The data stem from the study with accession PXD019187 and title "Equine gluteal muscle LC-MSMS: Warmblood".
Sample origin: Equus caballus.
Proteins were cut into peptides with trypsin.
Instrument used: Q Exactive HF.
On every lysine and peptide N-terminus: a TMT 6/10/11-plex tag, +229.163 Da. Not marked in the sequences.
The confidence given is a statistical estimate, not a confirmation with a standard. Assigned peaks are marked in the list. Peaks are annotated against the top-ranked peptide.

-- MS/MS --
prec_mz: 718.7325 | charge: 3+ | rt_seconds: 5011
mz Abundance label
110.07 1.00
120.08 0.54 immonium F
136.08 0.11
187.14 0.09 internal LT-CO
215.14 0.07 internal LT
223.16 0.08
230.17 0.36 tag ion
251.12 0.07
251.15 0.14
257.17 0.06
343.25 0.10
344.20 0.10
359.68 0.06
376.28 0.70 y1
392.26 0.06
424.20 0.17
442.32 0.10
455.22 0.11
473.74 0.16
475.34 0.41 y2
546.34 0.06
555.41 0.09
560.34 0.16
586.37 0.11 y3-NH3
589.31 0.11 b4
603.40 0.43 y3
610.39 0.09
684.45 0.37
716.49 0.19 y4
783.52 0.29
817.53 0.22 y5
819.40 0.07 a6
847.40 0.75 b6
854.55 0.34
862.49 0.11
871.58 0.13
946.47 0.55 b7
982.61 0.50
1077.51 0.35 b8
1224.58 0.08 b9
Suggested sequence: ASSNEEVMFLTIQVK [secure, 99%]
Modifications: only the fixed ones
Molecular formula: C90[13C]8H162N20[15N]2O29S
Theoretical neutral mass: 2153.1808 Da
Explained intensity: 53%
Backbone bonds with an ion: 10 of 14
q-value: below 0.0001
From protein: Alpha-2-macroglobulin (A2M, F6RI47)
Location: 94-108
Precursor neutral mass: 2153.176 Da